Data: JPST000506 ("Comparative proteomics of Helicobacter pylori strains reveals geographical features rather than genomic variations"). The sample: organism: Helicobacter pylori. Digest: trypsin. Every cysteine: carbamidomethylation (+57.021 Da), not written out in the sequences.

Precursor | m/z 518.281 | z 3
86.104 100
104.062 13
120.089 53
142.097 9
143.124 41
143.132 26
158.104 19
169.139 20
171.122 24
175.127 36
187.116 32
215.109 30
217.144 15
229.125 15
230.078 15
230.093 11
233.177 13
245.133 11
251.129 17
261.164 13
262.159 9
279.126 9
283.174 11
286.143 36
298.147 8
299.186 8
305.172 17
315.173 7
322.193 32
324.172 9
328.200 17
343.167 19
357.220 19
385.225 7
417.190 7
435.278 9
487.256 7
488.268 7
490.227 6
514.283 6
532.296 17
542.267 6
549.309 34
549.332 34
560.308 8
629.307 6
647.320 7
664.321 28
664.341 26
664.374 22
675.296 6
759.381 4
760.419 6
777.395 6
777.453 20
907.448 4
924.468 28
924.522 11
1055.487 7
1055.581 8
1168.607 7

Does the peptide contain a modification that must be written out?
No, none to report.

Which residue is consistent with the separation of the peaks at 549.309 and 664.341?
Here the gap is 115.032, a match for aspartate (D) with its residue mass of 115.027.

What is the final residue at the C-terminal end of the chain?
R = arginine.

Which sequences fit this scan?
GLDVLMFIDNIFR
Reliability: 0.99

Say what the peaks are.
b3 286.143
y4 549.309
y2 322.193
y5 664.341
y4-NH3 532.296
y3 435.278
y5-NH3 647.320
y9 1168.607

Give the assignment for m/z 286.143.
The identity of the m/z 286.143 peak is b3: the first 3 residues (GLD), charge 1+.